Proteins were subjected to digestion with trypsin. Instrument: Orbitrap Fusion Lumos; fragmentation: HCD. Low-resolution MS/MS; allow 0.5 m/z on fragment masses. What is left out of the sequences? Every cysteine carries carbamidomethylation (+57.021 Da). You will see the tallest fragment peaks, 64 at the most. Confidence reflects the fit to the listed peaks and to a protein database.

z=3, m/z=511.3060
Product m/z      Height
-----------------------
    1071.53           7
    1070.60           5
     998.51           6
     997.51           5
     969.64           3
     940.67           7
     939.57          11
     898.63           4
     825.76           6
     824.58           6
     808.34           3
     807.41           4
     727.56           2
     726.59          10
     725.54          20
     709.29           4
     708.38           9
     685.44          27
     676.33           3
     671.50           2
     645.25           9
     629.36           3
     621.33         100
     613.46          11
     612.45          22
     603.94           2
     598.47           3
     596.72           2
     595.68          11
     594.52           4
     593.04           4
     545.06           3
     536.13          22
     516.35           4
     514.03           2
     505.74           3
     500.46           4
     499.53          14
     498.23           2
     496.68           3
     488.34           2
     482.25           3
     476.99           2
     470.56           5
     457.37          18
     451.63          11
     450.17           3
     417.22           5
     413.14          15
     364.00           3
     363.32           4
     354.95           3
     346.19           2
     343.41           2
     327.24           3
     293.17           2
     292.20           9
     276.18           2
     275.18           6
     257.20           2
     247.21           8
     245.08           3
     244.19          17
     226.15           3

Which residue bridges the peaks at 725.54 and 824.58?
That is a gap of 99.04, so it matches valine (V) (residue mass 99.07).

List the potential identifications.
1) YKGIMDVLIRVPK	near certain

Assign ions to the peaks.
* 244.19 = y2
* 343.41 = y3
* 499.53 = y4
* 612.45 = y5
* 725.54 = y6
* 363.32 = y6^2
* 824.58 = y7
* 413.14 = y7^2
* 939.57 = y8
* 470.56 = y8^2
* 1070.60 = y9
* 536.13 = y9^2
* 621.33 = y11^2
* 292.20 = b2
* 708.38 = b6
* 807.41 = b7
* 595.68 = b10^2
* 645.25 = b11^2
* 226.15 = y2-H2O
* 275.18 = b2-NH3
* 500.46 = y4 iso1
* 613.46 = y5 iso1
* 709.29 = b6 iso1
* 726.59 = y6 iso1
* 808.34 = b7 iso1
* 940.67 = y8 iso1